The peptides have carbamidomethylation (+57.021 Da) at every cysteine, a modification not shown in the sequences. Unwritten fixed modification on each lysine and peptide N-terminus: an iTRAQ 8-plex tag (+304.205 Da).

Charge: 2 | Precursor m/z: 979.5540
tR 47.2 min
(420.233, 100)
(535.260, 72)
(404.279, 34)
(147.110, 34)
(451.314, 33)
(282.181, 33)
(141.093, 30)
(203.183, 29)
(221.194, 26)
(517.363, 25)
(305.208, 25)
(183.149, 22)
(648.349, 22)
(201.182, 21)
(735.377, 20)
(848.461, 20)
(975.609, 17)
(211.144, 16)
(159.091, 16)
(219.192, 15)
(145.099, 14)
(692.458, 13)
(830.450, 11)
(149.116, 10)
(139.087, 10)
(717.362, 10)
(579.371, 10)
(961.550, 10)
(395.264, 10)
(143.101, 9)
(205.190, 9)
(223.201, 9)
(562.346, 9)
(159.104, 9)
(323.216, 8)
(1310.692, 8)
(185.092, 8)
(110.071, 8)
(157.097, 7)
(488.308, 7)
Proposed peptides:
  VLMPFADTAQEK (high, 90%)
Mods: only the fixed ones
Molecular formula: C74[13C]14H144N20[15N]2O25S
Calculated monoisotopic mass: 1957.0804 Da
Matched intensity: 14%
Backbone bonds with an ion: 4 of 11
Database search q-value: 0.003
Organism: Penaeus vannamei
Interpreted peaks: 451.314 y1, 1310.692 y9, 404.279 b1, 517.363 b2, 562.346 y2-H2O

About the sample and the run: The sample was sourced from Penaeus vannamei. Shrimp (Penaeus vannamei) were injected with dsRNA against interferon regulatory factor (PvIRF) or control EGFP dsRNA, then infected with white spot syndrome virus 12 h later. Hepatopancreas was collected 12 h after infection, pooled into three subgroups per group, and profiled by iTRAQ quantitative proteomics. Sample conditions: material: hepatopancreas; treatment: white spot syndrome virus infection; time: 12 h post infection. Digestion enzyme: trypsin. The experiment used Q Exactive HF as its mass spectrometer.